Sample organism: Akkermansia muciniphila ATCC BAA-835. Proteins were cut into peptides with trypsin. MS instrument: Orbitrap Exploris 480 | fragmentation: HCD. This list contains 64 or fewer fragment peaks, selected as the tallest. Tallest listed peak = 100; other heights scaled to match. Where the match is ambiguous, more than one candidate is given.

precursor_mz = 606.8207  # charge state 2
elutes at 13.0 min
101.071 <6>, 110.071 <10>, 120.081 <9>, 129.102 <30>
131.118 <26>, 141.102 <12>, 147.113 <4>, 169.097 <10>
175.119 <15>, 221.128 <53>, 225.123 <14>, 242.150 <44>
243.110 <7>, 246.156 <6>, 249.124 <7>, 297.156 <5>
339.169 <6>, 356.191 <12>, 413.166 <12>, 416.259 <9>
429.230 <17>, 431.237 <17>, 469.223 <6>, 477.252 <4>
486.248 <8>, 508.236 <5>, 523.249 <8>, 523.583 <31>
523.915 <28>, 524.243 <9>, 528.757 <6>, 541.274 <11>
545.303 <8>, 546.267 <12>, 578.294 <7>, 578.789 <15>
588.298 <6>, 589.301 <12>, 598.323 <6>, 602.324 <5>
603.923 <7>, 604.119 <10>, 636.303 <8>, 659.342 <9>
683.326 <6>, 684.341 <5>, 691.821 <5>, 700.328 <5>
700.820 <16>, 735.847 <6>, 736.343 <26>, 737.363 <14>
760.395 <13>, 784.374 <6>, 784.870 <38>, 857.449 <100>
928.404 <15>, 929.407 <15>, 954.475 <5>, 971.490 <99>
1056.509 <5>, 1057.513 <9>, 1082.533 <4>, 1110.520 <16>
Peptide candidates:
* LQNPTNEAVAR	99%
Formula: C50H85N17O18
Error: +0.8 ppm
Matched intensity: 40%
Bond coverage: 8 of 10
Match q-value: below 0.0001
Observed mass: 1211.627 Da
Residues the ladder does not order: L1-Q2, A8-V9
Identified fragments:
  175.119 y1
  246.156 y2
  416.259 y4
  545.303 y5
  659.342 y6
  760.395 y7
  857.449 y8
  429.230 y8^2
  971.490 y9
  486.248 y9^2
  242.150 b2
  356.191 b3
  1082.533 y10-17
  541.274 y10-18^2
  225.123 b2-17
  339.169 b3-17
  101.071 Q immonium